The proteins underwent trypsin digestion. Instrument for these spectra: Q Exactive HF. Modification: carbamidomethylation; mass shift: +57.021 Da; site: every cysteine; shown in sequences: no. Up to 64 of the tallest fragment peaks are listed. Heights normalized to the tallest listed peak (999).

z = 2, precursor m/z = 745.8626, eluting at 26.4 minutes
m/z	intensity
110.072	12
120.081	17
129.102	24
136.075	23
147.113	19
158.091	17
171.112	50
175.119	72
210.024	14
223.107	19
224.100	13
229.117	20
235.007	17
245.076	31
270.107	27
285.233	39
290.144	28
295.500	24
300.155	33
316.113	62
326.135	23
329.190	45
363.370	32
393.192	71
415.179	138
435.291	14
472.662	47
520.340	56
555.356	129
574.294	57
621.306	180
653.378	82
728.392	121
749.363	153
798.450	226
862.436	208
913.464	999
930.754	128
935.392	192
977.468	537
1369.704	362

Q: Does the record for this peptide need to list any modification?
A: Yes, list oxidation on M12.

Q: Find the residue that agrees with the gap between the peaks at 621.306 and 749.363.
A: The gap comes to 128.057. The residue that fits is glutamine (Q), residue mass 128.059.

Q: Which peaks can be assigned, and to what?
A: [(158.091, "y1-NH3"), (171.112, "b2"), (175.119, "y1"), (300.155, "b3"), (316.113, "internal-AED"), (329.190, "y3-CH4SO"), (393.192, "y3"), (415.179, "b4"), (621.306, "y5"), (749.363, "y6"), (798.450, "y7-CH4SO"), (862.436, "y7"), (977.468, "y8")]

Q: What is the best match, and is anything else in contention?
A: VAEDVDLQEVAM(ox)R, probability 99%

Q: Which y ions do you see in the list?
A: y1, y3, y5, y6, y7 and y8.

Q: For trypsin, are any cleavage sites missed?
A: Zero missed sites.

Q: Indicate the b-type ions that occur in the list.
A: b2, b3 and b4.